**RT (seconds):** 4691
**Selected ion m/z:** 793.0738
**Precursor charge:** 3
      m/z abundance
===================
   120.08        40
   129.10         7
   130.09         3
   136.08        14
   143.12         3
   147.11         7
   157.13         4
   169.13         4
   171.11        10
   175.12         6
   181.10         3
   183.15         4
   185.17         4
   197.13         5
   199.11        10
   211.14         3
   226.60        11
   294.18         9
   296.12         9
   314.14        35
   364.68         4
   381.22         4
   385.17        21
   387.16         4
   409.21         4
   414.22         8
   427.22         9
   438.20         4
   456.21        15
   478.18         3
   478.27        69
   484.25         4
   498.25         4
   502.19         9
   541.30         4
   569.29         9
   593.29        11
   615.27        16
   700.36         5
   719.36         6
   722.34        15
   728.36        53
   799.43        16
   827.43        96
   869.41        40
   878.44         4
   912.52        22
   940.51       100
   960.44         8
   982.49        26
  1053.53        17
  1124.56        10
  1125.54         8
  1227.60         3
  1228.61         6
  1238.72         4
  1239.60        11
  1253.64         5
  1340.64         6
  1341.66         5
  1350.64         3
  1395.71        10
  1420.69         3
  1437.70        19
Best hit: RDDDLLVLPTDAALFEDPSFK
Match confidence: 99%
Explained intensity: 87%
Bonds covered: 18 of 20
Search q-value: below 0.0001
Order not shown by the fragments: R1-D3
Explained peaks: 120.08: F immonium | 129.10: y1-H2O | 130.09: y1-NH3 | 147.11: y1 | 171.11: internal-PT-CO | 181.10: internal-PT-H2O | 183.15: internal-LP-CO | 199.11: internal-PT | 211.14: internal-LP | 294.18: y2 | 296.12: internal-PTD-H2O | 314.14: internal-PTD | 364.68: b6++ | 381.22: y3 | 385.17: internal-PTDA | 387.16: b3 | 414.22: b7++ | 427.22: internal-LPTD | 456.21: internal-PTDAA | 478.27: y4 | 502.19: b4 | 569.29: internal-PTDAAL | 593.29: y5 | 615.27: b5 | 700.36: a6 | 719.36: y13++ | 722.34: y6 | 728.36: b6 | 799.43: a7 | 827.43: b7 | 869.41: y7 | 912.52: a8 | 940.51: b8 | 982.49: y8 | 1053.53: y9 | 1124.56: y10 | 1239.60: y11 | 1253.64: b11 | 1340.64: y12 | 1395.71: b13 | 1437.70: y13

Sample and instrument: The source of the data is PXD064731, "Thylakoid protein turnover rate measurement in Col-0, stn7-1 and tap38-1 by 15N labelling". Organism(s): Arabidopsis thaliana. Experimental condition: strain: Col-0; genotype: wild type; treatment: 15N metabolic labelling. Peptides were produced with trypsin as the protease. The fragmentation method was HCD, and the measurements were made on Orbitrap Exploris 240.